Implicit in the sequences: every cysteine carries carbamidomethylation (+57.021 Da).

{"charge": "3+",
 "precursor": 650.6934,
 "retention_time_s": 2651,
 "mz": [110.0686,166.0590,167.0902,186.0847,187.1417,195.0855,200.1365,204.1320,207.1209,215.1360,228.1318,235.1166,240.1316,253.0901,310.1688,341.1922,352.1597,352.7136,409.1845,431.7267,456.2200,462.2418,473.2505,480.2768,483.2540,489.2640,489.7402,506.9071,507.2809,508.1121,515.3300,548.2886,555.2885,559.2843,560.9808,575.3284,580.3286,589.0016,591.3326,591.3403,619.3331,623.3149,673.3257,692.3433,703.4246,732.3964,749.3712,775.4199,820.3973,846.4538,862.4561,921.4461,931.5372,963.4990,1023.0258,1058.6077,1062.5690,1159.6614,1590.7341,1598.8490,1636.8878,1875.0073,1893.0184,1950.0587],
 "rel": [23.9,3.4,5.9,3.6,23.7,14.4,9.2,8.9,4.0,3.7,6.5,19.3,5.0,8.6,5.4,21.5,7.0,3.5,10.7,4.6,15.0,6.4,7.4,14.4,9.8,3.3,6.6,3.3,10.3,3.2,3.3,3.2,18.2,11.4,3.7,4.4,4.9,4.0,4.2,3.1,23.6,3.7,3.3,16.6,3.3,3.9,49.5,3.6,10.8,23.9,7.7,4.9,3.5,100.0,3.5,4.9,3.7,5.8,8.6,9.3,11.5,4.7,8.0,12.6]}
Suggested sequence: GQKPHINLVTIGHVDHGK (0.99)
PTMs: none
Molecular formula: C86H140N28O24
Bonds covered: 14 of 17
Protein: Elongation factor 1-alpha (tuf, A0A1N5VKZ6)
Measured neutral mass: 1949.058 Da
Order taken from the database: P4-H5, I6-N7, G17-K18
Fragment matches: 110.07 -> Imm-H, 186.08 -> b2, 195.09 -> internal GH, 204.13 -> y2, 228.13 -> internal IN, 235.12 -> internal PH, 253.09 -> internal DH, 341.19 -> y3, 352.16 -> internal HVD, 409.18 -> internal GHVD, 431.73 -> y8^2, 456.22 -> y4, 462.24 -> internal PHIN, 473.25 -> y9-18^2, 548.29 -> b5, 555.29 -> y5, 575.33 -> internal PHINL, 589.00 -> y16^3, 692.34 -> y6, 749.37 -> y7, 775.42 -> b7, 862.46 -> y8, 963.50 -> y9, 1062.57 -> y10, 1636.89 -> y15, 1875.01 -> y17-18, 1893.02 -> y17, 1950.06 -> precursor

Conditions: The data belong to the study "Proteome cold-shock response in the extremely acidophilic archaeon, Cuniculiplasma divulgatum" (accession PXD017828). The biological source of the sample is Cuniculiplasma divulgatum. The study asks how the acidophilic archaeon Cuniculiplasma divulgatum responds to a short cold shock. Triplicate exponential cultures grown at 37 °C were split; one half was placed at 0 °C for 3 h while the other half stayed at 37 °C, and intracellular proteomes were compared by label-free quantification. The sample: strain: S5 (JCM 30642T); material: cells; medium: modified DSMZ medium 88. The protease here was trypsin.